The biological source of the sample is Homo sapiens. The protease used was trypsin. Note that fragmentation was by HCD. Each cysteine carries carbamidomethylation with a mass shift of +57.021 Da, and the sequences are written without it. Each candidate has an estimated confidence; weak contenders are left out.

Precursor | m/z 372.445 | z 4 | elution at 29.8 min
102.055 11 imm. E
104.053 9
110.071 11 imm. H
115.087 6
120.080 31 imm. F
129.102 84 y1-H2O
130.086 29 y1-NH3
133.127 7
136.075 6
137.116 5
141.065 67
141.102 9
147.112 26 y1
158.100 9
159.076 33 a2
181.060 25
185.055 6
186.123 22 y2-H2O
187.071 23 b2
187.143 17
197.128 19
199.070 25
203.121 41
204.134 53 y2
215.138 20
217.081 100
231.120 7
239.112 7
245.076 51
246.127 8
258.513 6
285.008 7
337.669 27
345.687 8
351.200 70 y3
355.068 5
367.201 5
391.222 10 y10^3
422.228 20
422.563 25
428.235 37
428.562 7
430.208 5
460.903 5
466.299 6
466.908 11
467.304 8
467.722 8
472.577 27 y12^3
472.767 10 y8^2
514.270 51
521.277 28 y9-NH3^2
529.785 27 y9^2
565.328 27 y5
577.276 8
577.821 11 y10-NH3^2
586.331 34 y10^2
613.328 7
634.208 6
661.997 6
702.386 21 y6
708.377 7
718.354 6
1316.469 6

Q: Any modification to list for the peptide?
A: No modification to report.

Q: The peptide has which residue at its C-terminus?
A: K, that is, lysine.

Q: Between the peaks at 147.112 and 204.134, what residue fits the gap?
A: The interval measures 57.022 and matches glycine (G), residue mass 57.021.

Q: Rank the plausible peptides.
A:
  ADELNNKHTIFGK, secure, 99%

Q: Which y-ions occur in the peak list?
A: y1, y2, y3, y5, y6, y8, y9, y10 and y12.

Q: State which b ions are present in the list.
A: b2.

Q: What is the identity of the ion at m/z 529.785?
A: The ion observed at m/z 529.785 is y9^2. It represents the last 9 residues (NNKHTIFGK), charge 2+.

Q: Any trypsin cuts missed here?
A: 1 (after K7).